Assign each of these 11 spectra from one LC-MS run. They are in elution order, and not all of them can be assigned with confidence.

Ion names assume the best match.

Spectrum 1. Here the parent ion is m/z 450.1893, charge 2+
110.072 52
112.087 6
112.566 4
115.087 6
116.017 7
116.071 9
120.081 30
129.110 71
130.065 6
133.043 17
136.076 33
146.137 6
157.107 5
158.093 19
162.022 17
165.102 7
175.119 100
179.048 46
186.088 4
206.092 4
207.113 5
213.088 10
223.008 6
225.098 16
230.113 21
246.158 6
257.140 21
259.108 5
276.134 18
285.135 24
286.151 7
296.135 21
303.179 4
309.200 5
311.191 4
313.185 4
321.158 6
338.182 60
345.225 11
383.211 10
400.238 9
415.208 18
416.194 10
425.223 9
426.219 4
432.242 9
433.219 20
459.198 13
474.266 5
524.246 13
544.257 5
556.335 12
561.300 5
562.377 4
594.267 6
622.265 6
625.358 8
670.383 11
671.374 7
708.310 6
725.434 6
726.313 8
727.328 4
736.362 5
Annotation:
y1+ +C[Carbamidomethyl]: 179.048
b2+ +SH: 225.098
b3+ +A: 296.135
b4+ +Y: 459.198
b5+ +Y: 622.265
a5+: 594.267
immonium H: 110.072
immonium C(cam): 133.043
immonium Y: 136.076
Proposed sequence: SHAYYVC[Carbamidomethyl]
Confidence in the match: moderate

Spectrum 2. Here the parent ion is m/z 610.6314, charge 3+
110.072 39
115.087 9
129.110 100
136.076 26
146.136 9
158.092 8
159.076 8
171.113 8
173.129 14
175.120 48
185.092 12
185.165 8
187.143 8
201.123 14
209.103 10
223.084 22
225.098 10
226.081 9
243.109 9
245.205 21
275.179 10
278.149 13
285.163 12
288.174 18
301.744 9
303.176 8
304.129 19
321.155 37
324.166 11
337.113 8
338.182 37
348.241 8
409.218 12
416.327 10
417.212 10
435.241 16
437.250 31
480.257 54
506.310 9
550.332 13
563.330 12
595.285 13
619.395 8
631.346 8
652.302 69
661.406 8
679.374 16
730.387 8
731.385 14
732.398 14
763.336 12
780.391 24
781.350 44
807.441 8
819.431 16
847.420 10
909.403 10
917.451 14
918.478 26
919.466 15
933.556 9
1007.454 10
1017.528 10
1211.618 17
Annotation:
y1+ +R: 175.120
y3+ +AY: 409.218
y4+ +A: 480.257
y5+ +D: 595.285
y6+ +G: 652.302
y7+ +E: 781.350
y8+ +Q: 909.403
b2+ +IS: 201.123
b3+ +H: 338.182
b4+ +V: 437.250
b5+ +L: 550.332
b6+ +E: 679.374
b7+ +Q: 807.441
y1-NH3+: 158.092
y2-NH3+: 321.155
y7-H2O+: 763.336
a2+: 173.129
internal SH: 225.098
internal QN: 243.109
internal SHV: 324.166
immonium H: 110.072
immonium Y: 136.076
Proposed sequence: ISHVLEQNQEGDAAYR
Confidence in the match: very high
Modified residues: none
Precursor error: +1.1 ppm
Matched intensity: 47%
Protein: Methylglutaconyl-CoA hydratase, mitochondrial (AUH, Q13825)
Peptide ends: one end was not made by the enzyme
Order taken from the database: I1-S2, A14-Y15

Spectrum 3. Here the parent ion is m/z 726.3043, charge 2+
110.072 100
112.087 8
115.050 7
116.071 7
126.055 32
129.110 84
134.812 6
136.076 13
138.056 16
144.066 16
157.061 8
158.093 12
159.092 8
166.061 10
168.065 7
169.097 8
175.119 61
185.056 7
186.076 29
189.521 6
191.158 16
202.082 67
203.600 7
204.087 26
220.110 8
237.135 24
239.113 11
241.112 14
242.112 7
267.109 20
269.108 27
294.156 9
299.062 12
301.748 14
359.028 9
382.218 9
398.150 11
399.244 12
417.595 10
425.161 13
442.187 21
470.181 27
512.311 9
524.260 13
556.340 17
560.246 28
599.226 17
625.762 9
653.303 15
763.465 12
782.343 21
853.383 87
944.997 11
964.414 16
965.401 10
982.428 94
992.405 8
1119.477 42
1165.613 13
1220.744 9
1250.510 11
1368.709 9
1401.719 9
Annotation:
y1+ +R: 175.119
y3+ +WY: 524.260
y4+ +E: 653.303
y5+ +E: 782.343
y6+ +A: 853.383
y7+ +E: 982.428
y8+ +H: 1119.477
y8++: 560.246
y9+ +M: 1250.510
y9++: 625.762
b2+ +SN: 202.082
b4+ +MH: 470.181
b5+ +E: 599.226
y1-NH3+: 158.093
y7-H2O+: 964.414
y7-NH3+: 965.401
b2-NH3+: 185.056
a4+: 442.187
internal HE-CO: 239.113
internal MH-CO: 241.112
internal HE: 267.109
internal MH: 269.108
internal MHE: 398.150
immonium H: 110.072
immonium R-NH3: 112.087
immonium Y: 136.076
immonium W: 159.092
Proposed sequence: SNMHEAEEWYR
Confidence in the match: very high
Modified residues: none
Precursor error: +0.3 ppm
Matched intensity: 60%
Protein: Glial fibrillary acidic protein (GFAP, P14136)
Peptide ends: one end was not made by the enzyme
Order taken from the database: S1-N2, W9-Y10

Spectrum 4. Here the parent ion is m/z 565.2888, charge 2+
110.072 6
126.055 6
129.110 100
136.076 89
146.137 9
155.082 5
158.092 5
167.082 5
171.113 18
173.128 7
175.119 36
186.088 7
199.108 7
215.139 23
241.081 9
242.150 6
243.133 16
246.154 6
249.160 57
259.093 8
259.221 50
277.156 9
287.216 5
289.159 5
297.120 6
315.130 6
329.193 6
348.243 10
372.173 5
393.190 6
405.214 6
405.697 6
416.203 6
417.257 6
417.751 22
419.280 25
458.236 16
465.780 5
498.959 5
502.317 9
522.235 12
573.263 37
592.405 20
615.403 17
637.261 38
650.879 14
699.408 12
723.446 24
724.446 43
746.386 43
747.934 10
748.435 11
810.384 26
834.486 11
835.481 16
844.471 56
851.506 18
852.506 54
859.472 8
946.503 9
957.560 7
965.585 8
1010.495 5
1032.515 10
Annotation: no ion series assigned
Proposed sequence: unknown

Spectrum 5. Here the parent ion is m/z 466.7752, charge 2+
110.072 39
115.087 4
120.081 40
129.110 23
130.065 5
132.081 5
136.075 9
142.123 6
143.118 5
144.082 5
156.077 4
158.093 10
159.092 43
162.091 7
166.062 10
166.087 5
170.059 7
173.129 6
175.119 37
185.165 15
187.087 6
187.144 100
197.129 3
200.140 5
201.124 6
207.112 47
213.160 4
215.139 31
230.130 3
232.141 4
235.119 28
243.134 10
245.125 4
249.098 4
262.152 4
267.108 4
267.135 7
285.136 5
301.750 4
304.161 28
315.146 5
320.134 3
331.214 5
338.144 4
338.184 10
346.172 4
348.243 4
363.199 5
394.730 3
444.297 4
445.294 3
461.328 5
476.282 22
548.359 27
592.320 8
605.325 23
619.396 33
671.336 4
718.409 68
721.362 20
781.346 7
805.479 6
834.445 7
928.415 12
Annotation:
y1+ +R: 175.119
y2+ +S: 262.152
y3+ +T: 363.199
y4+ +I: 476.282
y5+ +E: 605.325
y6+ +L: 718.409
b2+ +TI: 215.139
y1-NH3+: 158.093
y2-NH3+: 245.125
y3-NH3+: 346.172
y4-NH3++: 230.130
b2-H2O+: 197.129
a2+: 187.144
Proposed sequence: TILEITSR
Confidence in the match: very high
Modified residues: none
Precursor error: +2.1 ppm
Matched intensity: 36%
Protein: Dedicator of cytokinesis protein 4 (DOCK4, Q8N1I0)
Order taken from the database: T1-I2

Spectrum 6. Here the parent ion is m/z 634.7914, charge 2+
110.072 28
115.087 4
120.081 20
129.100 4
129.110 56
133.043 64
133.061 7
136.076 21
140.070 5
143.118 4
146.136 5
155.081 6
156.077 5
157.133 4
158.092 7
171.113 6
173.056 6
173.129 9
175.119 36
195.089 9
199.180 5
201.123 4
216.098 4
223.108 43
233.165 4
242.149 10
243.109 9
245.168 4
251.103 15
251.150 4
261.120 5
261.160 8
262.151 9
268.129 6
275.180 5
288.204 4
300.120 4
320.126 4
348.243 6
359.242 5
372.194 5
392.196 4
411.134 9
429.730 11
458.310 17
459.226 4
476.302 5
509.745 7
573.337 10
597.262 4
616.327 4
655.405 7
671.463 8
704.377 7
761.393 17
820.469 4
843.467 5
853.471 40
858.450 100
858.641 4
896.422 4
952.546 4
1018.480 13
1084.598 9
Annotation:
y1+ +R: 175.119
y2+ +L: 288.204
y3+ +A: 359.242
y4+ +V: 458.310
y5+ +D: 573.337
y6+ +M: 704.377
y7+ +G: 761.393
y8+ +P: 858.450
y8++: 429.730
y9+ +C[Carbamidomethyl]: 1018.480
y9++: 509.745
b2+ +SY: 251.103
b3+ +C[Carbamidomethyl]: 411.134
y1-NH3+: 158.092
y7-H2O++: 372.194
a2+: 223.108
internal VA-CO: 143.118
internal PG: 155.081
internal VA: 171.113
immonium C(cam): 133.043
immonium Y: 136.076
Proposed sequence: SYC[Carbamidomethyl]PGMDVALR
Confidence in the match: very high
Modified residues: carbamidomethylation on C3
Precursor error: -0.5 ppm
Matched intensity: 53%
Protein: Sodium/potassium-transporting ATPase subunit alpha-3 (ATP1A3, P13637)
Peptide ends: one end was not made by the enzyme
Order taken from the database: S1-Y2

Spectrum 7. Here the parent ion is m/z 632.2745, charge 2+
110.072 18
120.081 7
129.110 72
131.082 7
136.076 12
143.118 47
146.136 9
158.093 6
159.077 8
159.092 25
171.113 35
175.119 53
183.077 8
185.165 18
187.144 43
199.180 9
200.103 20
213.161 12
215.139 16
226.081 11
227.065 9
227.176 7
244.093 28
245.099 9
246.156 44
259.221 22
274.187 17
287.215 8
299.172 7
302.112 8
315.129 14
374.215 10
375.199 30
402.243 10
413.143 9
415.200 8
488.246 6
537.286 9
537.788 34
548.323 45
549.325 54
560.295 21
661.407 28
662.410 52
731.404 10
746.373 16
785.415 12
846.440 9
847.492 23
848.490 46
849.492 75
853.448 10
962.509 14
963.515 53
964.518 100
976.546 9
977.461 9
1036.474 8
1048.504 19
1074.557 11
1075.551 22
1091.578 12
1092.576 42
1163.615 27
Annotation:
y1+ +R: 175.119
y2+ +A: 246.156
y3+ +Q: 374.215
y4+ +W: 560.295
y5+ +W: 746.373
b2+ +AS: 159.077
y1-NH3+: 158.093
a2+: 131.082
immonium W: 159.092
Proposed sequence: ASDDEWWQAR
Confidence in the match: high
Modified residues: none
Precursor error: +2.2 ppm
Matched intensity: 13%
Peptide ends: one end was not made by the enzyme
Order taken from the database: A1-S2, D3-E5

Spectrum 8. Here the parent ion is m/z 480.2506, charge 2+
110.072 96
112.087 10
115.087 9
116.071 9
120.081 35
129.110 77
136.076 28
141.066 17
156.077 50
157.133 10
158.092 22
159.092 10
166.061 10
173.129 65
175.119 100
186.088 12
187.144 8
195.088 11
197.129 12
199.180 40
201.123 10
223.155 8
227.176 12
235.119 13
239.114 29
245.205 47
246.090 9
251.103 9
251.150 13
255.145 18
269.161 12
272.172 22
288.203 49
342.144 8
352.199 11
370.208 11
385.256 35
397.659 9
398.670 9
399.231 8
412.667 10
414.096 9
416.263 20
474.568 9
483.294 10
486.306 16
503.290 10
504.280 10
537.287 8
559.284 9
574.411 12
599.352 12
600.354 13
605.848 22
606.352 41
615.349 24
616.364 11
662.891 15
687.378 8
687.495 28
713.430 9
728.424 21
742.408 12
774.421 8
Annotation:
y1+ +H: 156.077
y2+ +L: 269.161
y3+ +T: 370.208
y4+ +L: 483.294
y6+ +GF: 687.378
y7+ +S: 774.421
b3+ +GGA: 186.088
y2-H2O+: 251.150
y3-H2O+: 352.199
a3+: 158.092
immonium H: 110.072
immonium F: 120.081
Proposed sequence: GGASGFLTLH
Confidence in the match: high
Modified residues: none
Precursor error: -0.6 ppm
Matched intensity: 22%
Protein: Voltage-dependent calcium channel gamma-8 subunit (CACNG8, Q8WXS5)
Peptide ends: one end was not made by the enzyme
Order taken from the database: G1-A3, G5-F6

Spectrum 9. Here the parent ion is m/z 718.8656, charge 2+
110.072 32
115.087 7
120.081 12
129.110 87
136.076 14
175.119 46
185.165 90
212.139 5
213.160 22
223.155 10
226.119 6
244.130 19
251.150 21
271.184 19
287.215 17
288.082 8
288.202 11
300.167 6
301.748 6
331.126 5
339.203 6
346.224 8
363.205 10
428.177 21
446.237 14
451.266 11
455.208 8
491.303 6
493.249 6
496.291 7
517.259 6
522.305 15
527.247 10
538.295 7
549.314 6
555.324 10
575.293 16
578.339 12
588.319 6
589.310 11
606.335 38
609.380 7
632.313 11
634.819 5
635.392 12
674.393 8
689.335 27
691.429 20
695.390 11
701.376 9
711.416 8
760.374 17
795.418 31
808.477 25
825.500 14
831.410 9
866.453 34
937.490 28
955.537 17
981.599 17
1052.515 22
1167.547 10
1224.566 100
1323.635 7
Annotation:
y1+ +R: 175.119
y2+ +I: 288.202
y3+ +Y: 451.266
y4+ +A: 522.305
y5+ +I: 635.392
y6+ +C[Carbamidomethyl]: 795.418
y7+ +A: 866.453
y8+ +A: 937.490
y9+ +D: 1052.515
y10+ +D: 1167.547
y11+ +G: 1224.566
y12+ +V: 1323.635
b2+ +LV: 213.160
a2+: 185.165
internal GDD: 288.082
immonium Y: 136.076
Proposed sequence: LVGDDAAC[Carbamidomethyl]IAYIR
Confidence in the match: very high
Modified residues: carbamidomethylation on C8
Precursor error: +2.6 ppm
Matched intensity: 41%
Protein: Calcium/calmodulin-dependent protein kinase type II subunit delta (CAMK2D, Q13557)
Peptide ends: one end was not made by the enzyme
Order taken from the database: none

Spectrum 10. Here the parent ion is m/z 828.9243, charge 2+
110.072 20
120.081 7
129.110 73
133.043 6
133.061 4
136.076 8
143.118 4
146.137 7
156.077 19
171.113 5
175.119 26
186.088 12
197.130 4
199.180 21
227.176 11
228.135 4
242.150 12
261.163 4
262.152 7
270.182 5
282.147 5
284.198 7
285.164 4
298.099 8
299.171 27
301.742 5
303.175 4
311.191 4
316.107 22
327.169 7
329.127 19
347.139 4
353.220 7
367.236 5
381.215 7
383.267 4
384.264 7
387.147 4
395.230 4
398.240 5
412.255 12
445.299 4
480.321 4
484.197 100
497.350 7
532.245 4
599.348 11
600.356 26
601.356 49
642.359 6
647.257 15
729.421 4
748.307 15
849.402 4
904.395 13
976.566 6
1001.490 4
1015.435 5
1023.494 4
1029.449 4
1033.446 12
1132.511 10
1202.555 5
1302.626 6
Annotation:
y1+ +H: 156.077
y2+ +C[Carbamidomethyl]: 316.107
y3+ +A: 387.147
y4+ +P: 484.197
y5+ +Y: 647.257
y6+ +T: 748.307
y8+ +GV: 904.395
y9+ +E: 1033.446
y10+ +V: 1132.511
y12+ +GL: 1302.626
b2+ +IL: 227.176
b4+ +QG: 412.255
y2-H2O+: 298.099
y9-H2O+: 1015.435
b4-NH3+: 395.230
a2+: 199.180
a4+: 384.264
internal GLV: 270.182
internal LQG: 299.171
internal PAC[Carbamidomethyl]: 329.127
internal QGLV: 398.240
immonium H: 110.072
immonium C(cam): 133.043
immonium Y: 136.076
Proposed sequence: ILQGLVEGVTYPAC[Carbamidomethyl]H
Confidence in the match: very high
Modified residues: carbamidomethylation on C14
Precursor error: -0.0 ppm
Matched intensity: 50%
Peptide ends: one end was not made by the enzyme
Order taken from the database: G8-V9

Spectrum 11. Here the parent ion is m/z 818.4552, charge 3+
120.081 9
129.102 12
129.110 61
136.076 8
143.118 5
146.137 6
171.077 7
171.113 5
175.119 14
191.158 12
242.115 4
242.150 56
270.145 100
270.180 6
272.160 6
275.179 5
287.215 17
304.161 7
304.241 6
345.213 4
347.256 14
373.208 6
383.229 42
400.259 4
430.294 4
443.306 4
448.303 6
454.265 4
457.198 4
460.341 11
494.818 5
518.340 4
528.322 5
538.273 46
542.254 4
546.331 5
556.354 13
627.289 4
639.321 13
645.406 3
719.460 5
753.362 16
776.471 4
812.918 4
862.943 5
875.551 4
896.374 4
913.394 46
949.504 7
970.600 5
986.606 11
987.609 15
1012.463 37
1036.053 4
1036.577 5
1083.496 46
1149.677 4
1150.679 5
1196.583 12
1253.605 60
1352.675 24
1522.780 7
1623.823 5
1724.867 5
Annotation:
y1+ +R: 175.119
y2+ +E: 304.161
y4+ +PH: 538.273
y5+ +T: 639.321
y6+ +N: 753.362
y7+ +C[Carbamidomethyl]: 913.394
y7++: 457.198
y8+ +V: 1012.463
y9+ +A: 1083.496
y9++: 542.254
y10+ +L: 1196.583
y11+ +G: 1253.605
y12+ +V: 1352.675
y14+ +GL: 1522.780
y15+ +T: 1623.823
y16+ +T: 1724.867
y16++: 862.943
y7-NH3+: 896.374
internal GL-CO: 143.118
internal GL: 171.113
internal GLA: 242.150
internal GVL: 270.180
internal TGL: 272.160
internal TTGL: 373.208
Proposed sequence: MAGVLKKTTGLVGLAVC[Carbamidomethyl]NTPHER via the M+1 peak
Confidence in the match: high
Modified residues: carbamidomethylation on C17
Matched intensity: 49%
Protein: NADH dehydrogenase [ubiquinone] 1 alpha subcomplex subunit 5 (NDUFA5, Q16718)
Order taken from the database: M1-K7, G10-L11, P20-H21

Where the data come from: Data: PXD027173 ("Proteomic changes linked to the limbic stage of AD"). Species of origin: Homo sapiens. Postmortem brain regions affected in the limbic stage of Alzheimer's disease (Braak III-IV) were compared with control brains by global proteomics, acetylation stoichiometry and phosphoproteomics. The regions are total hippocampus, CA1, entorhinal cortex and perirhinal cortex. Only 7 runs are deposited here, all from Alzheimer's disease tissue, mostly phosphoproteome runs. Experimental condition: material: brain tissue, entorhinal cortex; clinical group: Alzheimer's disease (Braak stage III-IV); extract: NAS-d3 chemical acetylation, unenriched peptides (global proteome and acetylome). The peptides result from digestion with trypsin. Spectra were recorded on Q Exactive HF using HCD fragmentation.